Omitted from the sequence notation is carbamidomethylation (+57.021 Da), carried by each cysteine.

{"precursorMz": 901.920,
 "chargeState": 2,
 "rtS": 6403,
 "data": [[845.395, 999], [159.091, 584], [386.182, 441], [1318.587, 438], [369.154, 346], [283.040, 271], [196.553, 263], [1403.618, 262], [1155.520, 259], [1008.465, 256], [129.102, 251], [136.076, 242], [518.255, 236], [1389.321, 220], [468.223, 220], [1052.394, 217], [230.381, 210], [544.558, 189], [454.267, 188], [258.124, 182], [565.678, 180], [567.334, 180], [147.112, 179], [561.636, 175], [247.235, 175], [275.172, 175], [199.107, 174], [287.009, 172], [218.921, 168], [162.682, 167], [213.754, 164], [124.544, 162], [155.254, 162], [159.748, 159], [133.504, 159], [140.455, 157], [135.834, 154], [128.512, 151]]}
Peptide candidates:
  QAWVYFYPTEDQQK: confident, 99%
PTMs: none
Chemical formula: C85H115N19O25
Monoisotopic mass: 1801.8312 Da
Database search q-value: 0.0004
Source protein: Inter-alpha-trypsin inhibitor heavy chain 3b, tandem duplicate 2 (itih3b.2, A0A671YDN4)
Species: Sparus aurata
Neutral mass: 1801.825 Da
Explained peaks:
- y1, 147.11
- y2, 275.17
- y4, 518.26
- y7, 845.40
- y8, 1008.47
- y9, 1155.52
- y10, 1318.59
- b3, 386.18
- y1-H2O, 129.10
- b3-NH3, 369.15
- b4-NH3, 468.22
- int. PT, 199.11
- int. AW, 258.12
- immonium Y, 136.08
- immonium W, 159.09

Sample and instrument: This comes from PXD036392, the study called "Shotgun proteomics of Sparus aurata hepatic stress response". Species of origin: Sparus aurata. Experimental condition: material: liver; trial: overcrowding; time: 54 days. The peptides result from digestion with trypsin. Instrument of acquisition: Q Exactive.